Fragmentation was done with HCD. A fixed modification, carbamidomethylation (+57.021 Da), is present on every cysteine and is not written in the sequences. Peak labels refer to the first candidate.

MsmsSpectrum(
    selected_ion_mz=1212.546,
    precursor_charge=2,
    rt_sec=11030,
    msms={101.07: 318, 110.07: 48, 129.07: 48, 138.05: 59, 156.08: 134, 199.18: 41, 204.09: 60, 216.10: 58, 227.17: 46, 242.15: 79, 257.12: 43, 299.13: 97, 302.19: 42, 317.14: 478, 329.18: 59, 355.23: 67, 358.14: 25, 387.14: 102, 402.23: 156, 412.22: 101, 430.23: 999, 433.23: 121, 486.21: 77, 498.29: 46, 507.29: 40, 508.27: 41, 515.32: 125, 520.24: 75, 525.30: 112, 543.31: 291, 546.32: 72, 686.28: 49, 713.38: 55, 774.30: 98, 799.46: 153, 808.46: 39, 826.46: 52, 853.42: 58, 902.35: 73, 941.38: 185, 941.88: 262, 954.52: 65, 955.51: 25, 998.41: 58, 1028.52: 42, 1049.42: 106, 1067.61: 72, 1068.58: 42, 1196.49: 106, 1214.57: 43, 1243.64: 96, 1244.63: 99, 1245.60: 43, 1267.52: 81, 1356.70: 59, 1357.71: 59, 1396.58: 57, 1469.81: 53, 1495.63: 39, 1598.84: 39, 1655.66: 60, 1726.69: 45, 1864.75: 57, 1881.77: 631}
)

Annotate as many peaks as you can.
156.08,y_1
387.14,y_3
486.21,y_4
774.30,y_6
902.35,y_7
1049.42,y_8
1196.49,y_9
1267.52,y_10
1396.58,y_11
1655.66,y_13
1881.77,y_15
941.38,y_15^2+
317.14,b_3
430.23,b_4
543.31,b_5
1028.52,b_9
1864.75,y_15-17
299.13,b_3-18
412.22,b_4-18
525.30,b_5-18
402.23,a_4
515.32,a_5
199.18,internal LI-28
216.10,internal SQ
227.17,internal LI
242.15,internal QL
329.18,internal SQL
355.23,internal QLI
358.14,internal PEM
101.07,Q immonium
110.07,H immonium
941.88,y_15^2+ iso1

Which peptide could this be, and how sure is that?
  TSQLIPEMQEAFFQCQVCAH, 0.99

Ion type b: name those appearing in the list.
b3, b4, b5 and b9.

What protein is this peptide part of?
DNA replication licensing factor MCM4 (MCM4, P33991), residues 292 to 311.

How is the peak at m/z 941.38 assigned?
The ion observed at m/z 941.38 is y_15^2+. It represents the last 15 residues (PEMQEAFFQCQVCAH), charge 2+.

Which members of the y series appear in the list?
y1, y3, y4, y6, y7, y8, y9, y10, y11, y13 and y15.